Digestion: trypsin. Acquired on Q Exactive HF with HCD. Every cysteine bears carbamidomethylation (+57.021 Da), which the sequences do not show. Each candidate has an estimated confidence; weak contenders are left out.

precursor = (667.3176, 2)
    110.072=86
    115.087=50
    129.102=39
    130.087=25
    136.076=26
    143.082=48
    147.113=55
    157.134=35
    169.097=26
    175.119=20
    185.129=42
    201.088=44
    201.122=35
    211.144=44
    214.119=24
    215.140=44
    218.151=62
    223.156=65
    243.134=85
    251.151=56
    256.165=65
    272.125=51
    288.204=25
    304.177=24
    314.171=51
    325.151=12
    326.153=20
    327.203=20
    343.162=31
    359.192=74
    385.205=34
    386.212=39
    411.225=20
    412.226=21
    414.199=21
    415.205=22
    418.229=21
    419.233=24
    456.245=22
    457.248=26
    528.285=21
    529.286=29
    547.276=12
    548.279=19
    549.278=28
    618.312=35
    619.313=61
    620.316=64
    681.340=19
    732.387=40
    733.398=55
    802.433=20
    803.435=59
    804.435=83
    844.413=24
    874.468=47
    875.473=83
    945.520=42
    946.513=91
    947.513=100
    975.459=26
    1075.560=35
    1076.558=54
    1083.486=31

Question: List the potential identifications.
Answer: HLALDMYMPDK
Est. probability: 0.99
Close rivals: none in contention

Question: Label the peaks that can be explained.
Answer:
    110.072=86 immonium H
    115.087=50 unknown
    129.102=39 y1-H2O
    130.087=25 y1-NH3
    136.076=26 immonium Y
    143.082=48 unknown
    147.113=55 y1
    157.134=35 unknown
    169.097=26 unknown
    175.119=20 unknown
    185.129=42 unknown
    201.088=44 unknown
    201.122=35 unknown
    211.144=44 unknown
    214.119=24 unknown
    215.140=44 unknown
    218.151=62 unknown
    223.156=65 a2
    243.134=85 unknown
    251.151=56 b2
    256.165=65 unknown
    272.125=51 unknown
    288.204=25 unknown
    304.177=24 b3-H2O
    314.171=51 unknown
    325.151=12 unknown
    326.153=20 unknown
    327.203=20 unknown
    343.162=31 unknown
    359.192=74 y3
    385.205=34 unknown
    386.212=39 unknown
    411.225=20 unknown
    412.226=21 unknown
    414.199=21 unknown
    415.205=22 unknown
    418.229=21 unknown
    419.233=24 unknown
    456.245=22 unknown
    457.248=26 unknown
    528.285=21 unknown
    529.286=29 unknown
    547.276=12 unknown
    548.279=19 unknown
    549.278=28 unknown
    618.312=35 unknown
    619.313=61 unknown
    620.316=64 unknown
    681.340=19 b6
    732.387=40 unknown
    733.398=55 unknown
    802.433=20 unknown
    803.435=59 unknown
    804.435=83 unknown
    844.413=24 b7
    874.468=47 unknown
    875.473=83 unknown
    945.520=42 unknown
    946.513=91 unknown
    947.513=100 unknown
    975.459=26 b8
    1075.560=35 unknown
    1076.558=54 unknown
    1083.486=31 y9

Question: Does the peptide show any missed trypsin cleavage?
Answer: Missed cleavages: none.

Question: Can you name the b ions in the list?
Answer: b2, b6, b7 and b8.